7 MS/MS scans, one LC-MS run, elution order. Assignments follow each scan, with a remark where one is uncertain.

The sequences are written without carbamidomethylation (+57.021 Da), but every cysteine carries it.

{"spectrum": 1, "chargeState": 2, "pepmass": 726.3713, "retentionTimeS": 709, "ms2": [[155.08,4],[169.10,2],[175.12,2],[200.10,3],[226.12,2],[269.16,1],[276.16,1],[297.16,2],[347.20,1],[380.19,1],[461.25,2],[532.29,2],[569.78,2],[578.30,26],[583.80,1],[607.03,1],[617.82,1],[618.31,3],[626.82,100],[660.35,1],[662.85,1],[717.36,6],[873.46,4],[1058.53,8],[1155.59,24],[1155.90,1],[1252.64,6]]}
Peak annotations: PG internal = 155.08; AP internal = 169.10; y1 = 175.12; b3 = 200.10; a4 = 269.16; y2 = 276.16; b4 = 297.16; y3 = 347.20; PPGQ internal = 380.19; y4 = 461.25; y5 = 532.29; y11-NH3 2+ = 569.78; y11 2+ = 578.30; y12-H2O 2+ = 617.82; y12-NH3 2+ = 618.31; y12 2+ = 626.82; y6 = 660.35; y7 = 717.36; y8 = 873.46; y10 = 1058.53; y11 = 1155.59; y12 = 1252.64
Rank 1: GAAPPGQK[Formyl]GQANATR
Chance of being right: 0.90
Close rivals: n/a
Formula: C59H98N22O21; Precursor mass error: +0.2 ppm; Taxon: Homo sapiens

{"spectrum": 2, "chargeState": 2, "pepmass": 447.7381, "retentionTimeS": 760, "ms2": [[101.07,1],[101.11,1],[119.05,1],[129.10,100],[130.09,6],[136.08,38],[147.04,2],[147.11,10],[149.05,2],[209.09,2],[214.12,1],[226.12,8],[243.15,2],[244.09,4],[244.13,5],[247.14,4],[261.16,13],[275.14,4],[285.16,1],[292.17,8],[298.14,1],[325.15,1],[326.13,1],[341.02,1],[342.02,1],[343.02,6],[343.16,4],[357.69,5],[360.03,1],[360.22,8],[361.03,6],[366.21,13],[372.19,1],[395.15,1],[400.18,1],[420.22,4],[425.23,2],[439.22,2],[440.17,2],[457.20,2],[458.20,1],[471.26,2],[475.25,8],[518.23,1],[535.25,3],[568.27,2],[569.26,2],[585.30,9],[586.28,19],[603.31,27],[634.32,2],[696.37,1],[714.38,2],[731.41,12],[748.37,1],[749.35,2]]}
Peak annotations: imm(Q) = 101.07; imm(K) = 101.11; y1-H2O = 129.10; y1-NH3 = 130.09; imm(Y) = 136.08; y1 = 147.11; VN internal = 214.12; y2-H2O = 243.15; QD internal = 244.09; y2-NH3 = 244.13; y2 = 261.16; b2-NH3 = 275.14; b2 = 292.17; y6-NH3 2+ = 357.69; y3 = 360.22; y6 2+ = 366.21; KQD internal = 372.19; b3 = 420.22; p-NH3 2+ = 439.22; QDVN internal = 457.20; KQDV internal = 471.26; y4 = 475.25; b4 = 535.25; y5-H2O = 585.30; y5-NH3 = 586.28; y5 = 603.31; b5 = 634.32; y6-NH3 = 714.38; y6 = 731.41; b6 = 748.37
Rank 1: YKQDVNK
Chance of being right: 0.99
Close rivals: n/a
Formula: C39H63N11O13; Precursor mass error: +1.1 ppm; Taxon: Homo sapiens

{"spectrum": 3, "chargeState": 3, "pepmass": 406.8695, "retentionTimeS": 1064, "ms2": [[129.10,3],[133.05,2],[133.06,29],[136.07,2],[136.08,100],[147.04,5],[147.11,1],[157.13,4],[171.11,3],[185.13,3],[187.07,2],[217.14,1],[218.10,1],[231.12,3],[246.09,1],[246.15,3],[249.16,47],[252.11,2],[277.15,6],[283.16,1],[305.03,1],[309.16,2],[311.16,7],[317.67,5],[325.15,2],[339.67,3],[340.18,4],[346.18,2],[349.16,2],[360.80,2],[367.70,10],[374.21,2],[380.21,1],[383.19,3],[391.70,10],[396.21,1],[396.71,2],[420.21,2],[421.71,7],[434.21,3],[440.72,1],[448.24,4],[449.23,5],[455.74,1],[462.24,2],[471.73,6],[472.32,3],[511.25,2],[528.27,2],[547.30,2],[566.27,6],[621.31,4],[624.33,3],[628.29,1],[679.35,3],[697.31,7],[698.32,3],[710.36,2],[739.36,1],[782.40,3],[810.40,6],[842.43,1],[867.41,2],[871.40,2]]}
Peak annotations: y2 = 133.06; imm(Y) = 136.08; IA-CO internal = 157.13; LG internal = 171.11; IA internal = 185.13; AD internal = 187.07; NM-CO internal = 218.10; NM internal = 246.09; y3 = 246.15; a2 = 249.16; HN internal = 252.11; b2 = 277.15; KHN internal = 380.21; b7 2+ = 421.71; y9 2+ = 471.73; KHNM internal = 511.25; y10 2+ = 528.27; y6 = 628.29; b6-H2O = 710.36; y7-NH3 = 739.36; b7 = 842.43
Rank 1: YIADKHNMLGG
Chance of being right: 0.99
Close rivals: n/a
Formula: C53H83N15O16S; Precursor mass error: +0.3 ppm; Taxon: Schistosoma japonicum

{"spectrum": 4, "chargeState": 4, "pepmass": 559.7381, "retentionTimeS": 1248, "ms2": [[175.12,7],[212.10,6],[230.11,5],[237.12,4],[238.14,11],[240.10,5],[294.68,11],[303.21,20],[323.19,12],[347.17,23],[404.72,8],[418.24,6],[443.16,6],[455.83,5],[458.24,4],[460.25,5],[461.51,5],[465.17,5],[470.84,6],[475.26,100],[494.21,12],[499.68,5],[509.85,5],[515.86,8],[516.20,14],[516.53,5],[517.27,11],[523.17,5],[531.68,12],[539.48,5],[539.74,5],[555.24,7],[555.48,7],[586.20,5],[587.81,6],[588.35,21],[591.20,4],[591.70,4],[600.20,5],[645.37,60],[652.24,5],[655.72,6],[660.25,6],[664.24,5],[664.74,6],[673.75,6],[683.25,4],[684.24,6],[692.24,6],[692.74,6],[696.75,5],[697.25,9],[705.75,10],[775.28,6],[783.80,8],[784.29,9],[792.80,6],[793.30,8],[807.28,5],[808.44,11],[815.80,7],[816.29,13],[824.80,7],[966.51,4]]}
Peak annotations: a2 = 230.11; y4 2+ = 238.14; b2-H2O = 240.10; y5 2+ = 294.68; y2 = 303.21; y6 2+ = 323.19; y7 2+ = 404.72; y3 = 418.24; y4-NH3 = 458.24; y4 = 475.26; p-H2O 4+ = 555.24; p-NH3 4+ = 555.48; y11 2+ = 587.81; y5 = 588.35; b9-H2O 2+ = 591.20; b9 2+ = 600.20; y6 = 645.37; b11-NH3 2+ = 655.72; b11 2+ = 664.24; b11 2+ 13C = 664.74; b12-H2O 2+ = 705.75; y7 = 808.44; b14-H2O 2+ = 815.80; b14-NH3 2+ = 816.29; b14 2+ = 824.80; y9 = 966.51
Rank 1: QEFEVM[Oxidation]EDHAGTYGLGDRK + a calcium ion in place of two protons (+37.947 Da) (site open)
Chance of being right: 0.90
Close rivals: n/a
Taxon: Homo sapiens

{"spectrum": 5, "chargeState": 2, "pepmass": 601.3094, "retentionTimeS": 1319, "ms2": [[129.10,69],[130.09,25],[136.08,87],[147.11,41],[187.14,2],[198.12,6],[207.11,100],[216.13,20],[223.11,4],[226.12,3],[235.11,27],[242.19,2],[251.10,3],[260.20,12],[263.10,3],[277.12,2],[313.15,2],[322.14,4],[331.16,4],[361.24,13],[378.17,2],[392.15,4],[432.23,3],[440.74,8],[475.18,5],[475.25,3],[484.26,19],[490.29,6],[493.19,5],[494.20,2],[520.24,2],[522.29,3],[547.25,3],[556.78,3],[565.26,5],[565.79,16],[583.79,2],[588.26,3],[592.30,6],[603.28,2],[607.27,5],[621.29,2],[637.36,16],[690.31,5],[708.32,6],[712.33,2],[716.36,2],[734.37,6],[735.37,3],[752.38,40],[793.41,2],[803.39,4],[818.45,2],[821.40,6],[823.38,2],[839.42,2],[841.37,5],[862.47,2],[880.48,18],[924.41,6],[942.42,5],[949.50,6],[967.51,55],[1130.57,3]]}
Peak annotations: y1-H2O = 129.10; y1-NH3 = 130.09; imm(Y) = 136.08; y1 = 147.11; SK-H2O internal = 198.12; a2 = 207.11; SK internal = 216.13; YS-CO internal = 223.11; b2 = 235.11; y2-H2O = 242.19; YS internal = 251.10; y2 = 260.20; DF internal = 263.10; FE internal = 277.12; SKD-H2O internal = 313.15; b3 = 322.14; SKD internal = 331.16; y3 = 361.24; FET internal = 378.17; DFE internal = 392.15; y7 2+ = 440.74; y8-H2O 2+ = 475.25; y8 2+ = 484.26; y4 = 490.29; DFET internal = 493.19; KDFE internal = 520.24; b5-H2O = 547.25; y9-H2O 2+ = 556.78; b5 = 565.26; y9 2+ = 565.79; p-H2O 2+ = 592.30; y5 = 637.36; b6 = 712.33; y6-H2O = 734.37; y6 = 752.38; b7 = 841.37; y7-H2O = 862.47; y7 = 880.48; b8-H2O = 924.41; b8 = 942.42; y8-H2O = 949.50; y8 = 967.51; y9 = 1130.57
Rank 1: AYSKDFETLK
Chance of being right: 0.99
Close rivals: n/a
Formula: C55H84N12O18; Precursor mass error: +1.3 ppm; Taxon: Schistosoma japonicum

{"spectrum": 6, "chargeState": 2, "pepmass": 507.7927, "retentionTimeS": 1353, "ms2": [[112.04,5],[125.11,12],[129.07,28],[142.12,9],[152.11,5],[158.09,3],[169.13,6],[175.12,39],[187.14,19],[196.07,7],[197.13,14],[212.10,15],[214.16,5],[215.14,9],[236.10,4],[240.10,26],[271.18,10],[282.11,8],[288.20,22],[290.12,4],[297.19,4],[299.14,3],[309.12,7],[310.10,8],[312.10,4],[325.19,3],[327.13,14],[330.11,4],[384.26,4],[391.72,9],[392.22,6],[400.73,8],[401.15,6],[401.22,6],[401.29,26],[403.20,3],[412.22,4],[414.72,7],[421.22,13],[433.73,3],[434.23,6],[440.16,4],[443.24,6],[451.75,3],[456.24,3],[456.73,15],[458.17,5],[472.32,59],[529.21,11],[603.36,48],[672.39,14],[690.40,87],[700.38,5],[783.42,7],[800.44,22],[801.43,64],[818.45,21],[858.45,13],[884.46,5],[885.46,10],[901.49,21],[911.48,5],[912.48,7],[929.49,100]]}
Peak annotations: y1-NH3 = 158.09; a2 = 169.13; y1 = 175.12; b2 = 197.13; T[Dehydrated]Q internal = 212.10; y2-NH3 = 271.18; y2 = 288.20; SMA internal = 290.12; a3 = 297.19; T[Dehydrated]QS internal = 299.14; b3 = 325.19; y3-NH3 = 384.26; y7-H2O 2+ = 400.73; y7-NH3 2+ = 401.22; y3 = 401.29; SMAI internal = 403.20; b4 = 412.22; y4 = 472.32; y5 = 603.36; y6-H2O = 672.39; y6 = 690.40; y7-H2O = 800.44; y7-NH3 = 801.43; y7 = 818.45; y8-NH3 = 884.46; y8 = 901.49
Rank 1: LT[Dehydrated]QSMAIIR
Chance of being right: 0.70
Close rivals: LTQS[Dehydrated]MAIIR, 0.15
The doubt is over which residue is modified.
Taxon: Schistosoma japonicum

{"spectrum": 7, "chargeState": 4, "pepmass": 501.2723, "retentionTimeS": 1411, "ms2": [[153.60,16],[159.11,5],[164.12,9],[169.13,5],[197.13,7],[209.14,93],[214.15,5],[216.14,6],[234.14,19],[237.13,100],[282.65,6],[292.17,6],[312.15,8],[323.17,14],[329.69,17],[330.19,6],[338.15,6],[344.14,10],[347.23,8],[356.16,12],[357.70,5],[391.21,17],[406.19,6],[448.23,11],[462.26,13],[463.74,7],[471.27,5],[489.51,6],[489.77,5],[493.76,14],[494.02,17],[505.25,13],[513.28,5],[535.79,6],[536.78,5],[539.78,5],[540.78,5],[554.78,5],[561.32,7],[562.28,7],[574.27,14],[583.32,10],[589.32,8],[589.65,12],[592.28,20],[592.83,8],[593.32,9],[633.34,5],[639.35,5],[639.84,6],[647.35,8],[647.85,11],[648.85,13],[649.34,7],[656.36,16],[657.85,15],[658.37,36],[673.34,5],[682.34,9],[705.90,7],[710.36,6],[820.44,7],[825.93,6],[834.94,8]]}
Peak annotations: nothing assigned
Rank 1: unidentified

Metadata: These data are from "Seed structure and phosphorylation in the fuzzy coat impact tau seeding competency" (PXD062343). Source species: Homo sapiens. The study asks how tau filament core structure and phosphorylation of the disordered fuzzy coat affect tau seeding in primary neurons and mice. For the proteomics part, tau was phosphorylated in vitro with single kinases (CK1 delta, GSK3 beta, SAPK4) or a combination of all three. Excised gel bands were analysed by LC-MS/MS to map phosphorylation sites against untreated tau, with one run per treatment. The sample: treatment: GSK3 beta + SAPK4 (MAPK13) + CK1 delta kinases. The peptides come from proteins digested with trypsin. Note that the data were acquired on Orbitrap Exploris 480 with HCD fragmentation.